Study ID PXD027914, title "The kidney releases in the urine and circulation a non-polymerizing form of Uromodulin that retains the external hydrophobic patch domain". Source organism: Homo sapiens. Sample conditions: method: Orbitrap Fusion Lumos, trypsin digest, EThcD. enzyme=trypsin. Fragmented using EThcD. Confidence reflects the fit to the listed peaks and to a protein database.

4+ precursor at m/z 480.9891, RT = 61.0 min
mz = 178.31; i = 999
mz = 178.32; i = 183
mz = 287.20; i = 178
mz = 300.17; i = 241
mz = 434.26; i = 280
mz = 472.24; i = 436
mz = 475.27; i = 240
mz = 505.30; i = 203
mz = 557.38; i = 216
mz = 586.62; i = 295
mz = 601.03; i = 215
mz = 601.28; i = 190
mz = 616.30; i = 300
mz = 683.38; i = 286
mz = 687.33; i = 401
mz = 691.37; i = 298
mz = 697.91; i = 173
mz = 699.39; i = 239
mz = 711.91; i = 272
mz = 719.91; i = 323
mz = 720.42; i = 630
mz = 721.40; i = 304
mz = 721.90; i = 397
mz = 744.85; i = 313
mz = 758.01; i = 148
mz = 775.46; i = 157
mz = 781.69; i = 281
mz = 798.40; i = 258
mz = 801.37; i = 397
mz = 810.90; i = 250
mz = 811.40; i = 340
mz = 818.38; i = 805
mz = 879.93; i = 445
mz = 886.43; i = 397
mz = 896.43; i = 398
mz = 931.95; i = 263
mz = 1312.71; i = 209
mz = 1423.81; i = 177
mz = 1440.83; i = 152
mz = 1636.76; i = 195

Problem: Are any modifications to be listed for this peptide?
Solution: Yes, carbamidomethylation on C9.

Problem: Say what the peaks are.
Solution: 287.20 is z_2 +RK | 434.26 is z_3 +F | 691.37 is z_6 +AAD | 810.90 is z_13^2+ | 586.62 is z_14^3+ +H | 811.40 is c_6 | 616.30 is c_9^2+ +FLC(cam) | 687.33 is c_11^2+ +AA | 744.85 is c_12^2+ +D | 818.38 is c_13^2+ +F | 896.43 is c_14^2+ +R

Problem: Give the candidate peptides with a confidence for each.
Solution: FHQFHPFLC(cam)AADFRK (prob. 99%)

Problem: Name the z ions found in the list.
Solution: z2, z3, z6, z13 and z14.